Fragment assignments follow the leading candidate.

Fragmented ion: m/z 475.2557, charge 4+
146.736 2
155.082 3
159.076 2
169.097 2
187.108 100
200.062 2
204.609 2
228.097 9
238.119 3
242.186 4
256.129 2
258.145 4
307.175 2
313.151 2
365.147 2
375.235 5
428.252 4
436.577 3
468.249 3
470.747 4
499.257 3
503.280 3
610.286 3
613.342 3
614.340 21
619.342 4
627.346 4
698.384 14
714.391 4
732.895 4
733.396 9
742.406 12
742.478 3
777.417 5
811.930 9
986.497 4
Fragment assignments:
155.082 → int(GP)
159.076 → int(AS)
169.097 → y2-H2O
187.108 → y2
238.119 → int(PAS-H2O)
242.186 → b2
256.129 → int(PAS)
258.145 → y3
313.151 → int(ASGP)
428.252 → b4
614.340 → b13 2+
698.384 → b15 2+
732.895 → b16-H2O 2+
742.406 → b7
777.417 → b17 2+
811.930 → b18-H2O 2+
Ranking:
* IKADKADKAAASGPASASAPA, very likely, 90%
Chemical formula: C80H136N24O29
Monoisotopic mass: 1896.9905 Da
Precursor mass error: +1.7 ppm
Intensity explained: 72%
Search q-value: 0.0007
Species: Mus musculus
Order not fixed by the main ion series: I1-K2, A3-D4, K5-D7, K8-G13, P14-A15, S16-A17, P20-A21

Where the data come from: The spectra come from peptides that were not subjected to protease digestion. Mass spectrometer: Q Exactive.